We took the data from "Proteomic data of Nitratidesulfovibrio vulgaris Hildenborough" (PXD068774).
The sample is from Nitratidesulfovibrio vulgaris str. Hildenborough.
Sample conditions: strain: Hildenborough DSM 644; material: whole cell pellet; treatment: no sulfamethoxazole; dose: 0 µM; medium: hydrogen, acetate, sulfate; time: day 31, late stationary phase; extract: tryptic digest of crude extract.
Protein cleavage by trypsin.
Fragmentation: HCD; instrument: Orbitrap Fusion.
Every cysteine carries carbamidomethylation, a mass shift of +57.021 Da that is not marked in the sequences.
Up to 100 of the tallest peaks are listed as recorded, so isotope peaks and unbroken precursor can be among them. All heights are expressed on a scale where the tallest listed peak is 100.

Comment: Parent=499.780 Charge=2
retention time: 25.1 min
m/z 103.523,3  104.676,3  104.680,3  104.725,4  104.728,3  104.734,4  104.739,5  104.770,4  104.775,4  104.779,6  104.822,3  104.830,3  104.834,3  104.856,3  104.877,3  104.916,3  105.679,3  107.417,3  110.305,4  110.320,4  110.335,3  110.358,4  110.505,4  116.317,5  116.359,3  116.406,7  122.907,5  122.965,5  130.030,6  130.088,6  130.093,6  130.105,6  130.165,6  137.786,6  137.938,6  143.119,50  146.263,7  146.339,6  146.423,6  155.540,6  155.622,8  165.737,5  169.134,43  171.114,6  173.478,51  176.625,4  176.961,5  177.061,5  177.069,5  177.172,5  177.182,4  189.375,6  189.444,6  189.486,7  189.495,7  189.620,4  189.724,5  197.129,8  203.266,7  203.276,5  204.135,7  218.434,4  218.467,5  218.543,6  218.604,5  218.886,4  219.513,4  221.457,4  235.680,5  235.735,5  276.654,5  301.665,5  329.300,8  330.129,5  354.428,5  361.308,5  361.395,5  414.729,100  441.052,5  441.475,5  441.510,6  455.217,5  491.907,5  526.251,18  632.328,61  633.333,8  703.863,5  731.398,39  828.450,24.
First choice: AVPVEEAVGK
Probability: 85%
Theoretical neutral mass: 997.5444 Da
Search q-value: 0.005
Protein match: Tungsten formylmethanofuran dehydrogenase family protein/molybdopterin binding protein (DVU_0175, Q72FN8)
Residues: 203-212
Observed mass: 997.545 Da
Stretches of unproven order: A1-V2, E5-V8, G9-K10
Explained peaks: 204.135 = y2 +GK | 632.328 = y6 | 731.398 = y7 +V | 828.450 = y8 +P | 414.729 = y8(2+) | 171.114 = b2 +AV | 130.088 = y1-NH3 | 143.119 = a2 | 330.129 = int. EEA | 455.217 = int. PVEE | 526.251 = int. PVEEA | 633.333 = y6 13C